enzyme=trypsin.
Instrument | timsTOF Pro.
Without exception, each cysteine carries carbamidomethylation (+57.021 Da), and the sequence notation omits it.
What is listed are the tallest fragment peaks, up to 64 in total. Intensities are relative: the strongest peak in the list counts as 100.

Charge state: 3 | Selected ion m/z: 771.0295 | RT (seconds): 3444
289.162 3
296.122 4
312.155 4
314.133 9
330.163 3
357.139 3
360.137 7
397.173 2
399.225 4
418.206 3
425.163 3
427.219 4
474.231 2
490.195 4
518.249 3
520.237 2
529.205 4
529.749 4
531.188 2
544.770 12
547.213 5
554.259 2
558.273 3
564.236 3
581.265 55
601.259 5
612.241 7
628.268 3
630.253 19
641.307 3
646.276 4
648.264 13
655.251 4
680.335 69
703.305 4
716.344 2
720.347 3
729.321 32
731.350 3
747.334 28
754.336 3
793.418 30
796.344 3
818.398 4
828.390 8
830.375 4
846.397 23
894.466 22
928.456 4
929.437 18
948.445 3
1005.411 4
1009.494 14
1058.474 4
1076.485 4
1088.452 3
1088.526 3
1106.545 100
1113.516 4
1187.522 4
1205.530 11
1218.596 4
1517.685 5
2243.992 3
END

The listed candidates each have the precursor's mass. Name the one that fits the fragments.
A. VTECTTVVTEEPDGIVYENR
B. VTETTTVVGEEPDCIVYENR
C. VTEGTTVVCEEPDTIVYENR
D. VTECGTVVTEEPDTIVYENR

D
How many b and y ions match? 7 for A, 6 for B, 11 for C and 16 for D.

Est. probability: 99%
Ion assignments: {"289.162": "y(2) +NR", "418.206": "y(3) +E", "581.265": "y(4) +Y", "680.335": "y(5) +V", "793.418": "y(6) +I", "894.466": "y(7) +T", "1009.494": "y(8) +D", "1106.545": "y(9) +P", "330.163": "b(3) +VTE", "490.195": "b(4) +C", "547.213": "b(5) +G", "648.264": "b(6) +T", "747.334": "b(7) +V", "846.397": "b(8) +V", "1076.485": "b(10) +TE", "1205.530": "b(11) +E", "564.236": "y(4)-NH3", "1088.526": "y(9)-H2O", "544.770": "y(9)-H2O++", "312.155": "b(3)-H2O", "529.205": "b(5)-H2O", "630.253": "b(6)-H2O", "729.321": "b(7)-H2O", "828.390": "b(8)-H2O", "929.437": "b(9)-H2O", "1058.474": "b(10)-H2O", "1187.522": "b(11)-H2O", "296.122": "int(PDT-H2O)", "314.133": "int(PDT)", "360.137": "int(TEE)", "427.219": "int(PDTI)"}